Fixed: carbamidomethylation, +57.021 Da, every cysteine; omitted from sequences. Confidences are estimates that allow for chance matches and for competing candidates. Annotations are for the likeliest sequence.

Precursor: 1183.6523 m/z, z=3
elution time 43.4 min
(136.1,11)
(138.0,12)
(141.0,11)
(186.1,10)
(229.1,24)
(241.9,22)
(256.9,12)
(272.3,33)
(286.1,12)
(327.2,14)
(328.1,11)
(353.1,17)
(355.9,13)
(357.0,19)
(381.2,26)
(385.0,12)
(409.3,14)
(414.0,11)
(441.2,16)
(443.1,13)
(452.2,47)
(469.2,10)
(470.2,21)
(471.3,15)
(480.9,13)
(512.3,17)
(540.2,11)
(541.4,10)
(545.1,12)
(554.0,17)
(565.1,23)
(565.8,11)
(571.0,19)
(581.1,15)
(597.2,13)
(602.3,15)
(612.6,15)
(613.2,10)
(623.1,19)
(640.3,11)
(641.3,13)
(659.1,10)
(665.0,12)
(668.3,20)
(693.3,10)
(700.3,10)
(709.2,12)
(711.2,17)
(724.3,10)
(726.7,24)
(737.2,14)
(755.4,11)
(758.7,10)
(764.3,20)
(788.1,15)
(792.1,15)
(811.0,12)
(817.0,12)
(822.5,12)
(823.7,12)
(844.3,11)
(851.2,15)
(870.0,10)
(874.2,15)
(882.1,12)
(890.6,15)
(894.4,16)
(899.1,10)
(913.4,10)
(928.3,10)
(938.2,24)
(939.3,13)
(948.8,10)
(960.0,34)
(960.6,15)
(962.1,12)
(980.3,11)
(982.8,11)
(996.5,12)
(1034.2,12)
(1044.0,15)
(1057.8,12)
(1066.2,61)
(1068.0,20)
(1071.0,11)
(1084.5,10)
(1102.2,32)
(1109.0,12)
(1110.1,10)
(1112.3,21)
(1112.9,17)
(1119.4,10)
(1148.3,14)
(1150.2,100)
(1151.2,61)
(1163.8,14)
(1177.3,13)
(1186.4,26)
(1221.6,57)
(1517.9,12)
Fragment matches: 272.3: y2 | 286.1: b3 | 385.0: y3 | 452.2: b5-H2O | 470.2: b5 | 565.1: b6-H2O | 623.1: y5 | 693.3: b7-H2O | 711.2: b7 | 938.2: b9 | 939.3: b9 iso1 | 960.0: y17^2 | 1066.2: y19^2 | 1150.2: y21^2
Best hit: TLALALQQVGLAAPAPDPVTAAIISDWLETHIPR
Probability correct: 0.90
Mods: none
Formula: C162H262N42O47
Matched intensity: 25%
Bonds covered: 10 of 33
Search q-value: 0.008
Taxon: Drosophila melanogaster
Observed mass: 3547.935 Da

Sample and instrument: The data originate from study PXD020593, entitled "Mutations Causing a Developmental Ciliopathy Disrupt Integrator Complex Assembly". The study's record names Drosophila melanogaster and Homo sapiens. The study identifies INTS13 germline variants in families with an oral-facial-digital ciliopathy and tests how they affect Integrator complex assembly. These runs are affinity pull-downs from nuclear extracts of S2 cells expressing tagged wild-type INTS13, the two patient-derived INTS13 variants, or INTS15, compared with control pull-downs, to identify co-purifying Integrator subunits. Sample details: strain: S2. Enzyme used for proteolysis: trypsin. Measured on Orbitrap Fusion. MS2 resolution: low (0.5 m/z tolerance).